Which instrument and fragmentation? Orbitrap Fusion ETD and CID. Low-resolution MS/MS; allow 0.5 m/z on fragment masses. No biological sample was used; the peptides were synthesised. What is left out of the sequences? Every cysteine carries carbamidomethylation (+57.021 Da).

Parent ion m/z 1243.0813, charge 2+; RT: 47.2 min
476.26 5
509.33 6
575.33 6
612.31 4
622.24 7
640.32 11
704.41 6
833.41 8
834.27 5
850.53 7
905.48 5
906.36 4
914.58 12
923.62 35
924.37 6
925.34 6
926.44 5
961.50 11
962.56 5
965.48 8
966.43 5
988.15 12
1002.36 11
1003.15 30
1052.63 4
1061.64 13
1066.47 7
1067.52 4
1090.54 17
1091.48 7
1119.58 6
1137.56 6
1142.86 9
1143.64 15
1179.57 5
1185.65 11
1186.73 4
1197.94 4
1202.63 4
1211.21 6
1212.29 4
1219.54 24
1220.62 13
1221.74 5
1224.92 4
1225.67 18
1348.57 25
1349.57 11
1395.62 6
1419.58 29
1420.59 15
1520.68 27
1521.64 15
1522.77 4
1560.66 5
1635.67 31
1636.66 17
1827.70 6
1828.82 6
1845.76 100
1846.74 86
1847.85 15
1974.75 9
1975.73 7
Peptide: SYFEIPDITAEEEQEEVESLK
ID confidence: tentative, 60%
Not ruled out: SYFEPIDITAEEEQEEVESLK, speculative, 15%; something else, speculative, 25%
Measured neutral mass: 2484.148 Da
Assignments (first sequence):
476.26 5 y4
509.33 6 b4-18
575.33 6 y5
612.31 4 a5
622.24 7 b5-18
640.32 11 b5
704.41 6 y6
833.41 8 y7
834.27 5 none
850.53 7 none
905.48 5 none
906.36 4 none
914.58 12 y16-18^2
923.62 35 y16^2
924.37 6 none
925.34 6 none
926.44 5 none
961.50 11 y8
962.56 5 y8 isotope
965.48 8 b8
966.43 5 b8 isotope
988.15 12 none
1002.36 11 none
1003.15 30 none
1052.63 4 none
1061.64 13 none
1066.47 7 b9
1067.52 4 b9 isotope
1090.54 17 y9
1091.48 7 y9 isotope
1119.58 6 b10-18
1137.56 6 b10
1142.86 9 none
1143.64 15 none
1179.57 5 none
1185.65 11 none
1186.73 4 none
1197.94 4 none
1202.63 4 y10-17
1211.21 6 none
1212.29 4 none
1219.54 24 y10
1220.62 13 y10 isotope
1221.74 5 none
1224.92 4 none
1225.67 18 none
1348.57 25 y11
1349.57 11 y11 isotope
1395.62 6 b12
1419.58 29 y12
1420.59 15 y12 isotope
1520.68 27 y13
1521.64 15 y13 isotope
1522.77 4 none
1560.66 5 none
1635.67 31 b14-17
1636.66 17 b14-17 isotope
1827.70 6 none
1828.82 6 none
1845.76 100 y16
1846.74 86 y16 isotope
1847.85 15 none
1974.75 9 none
1975.73 7 none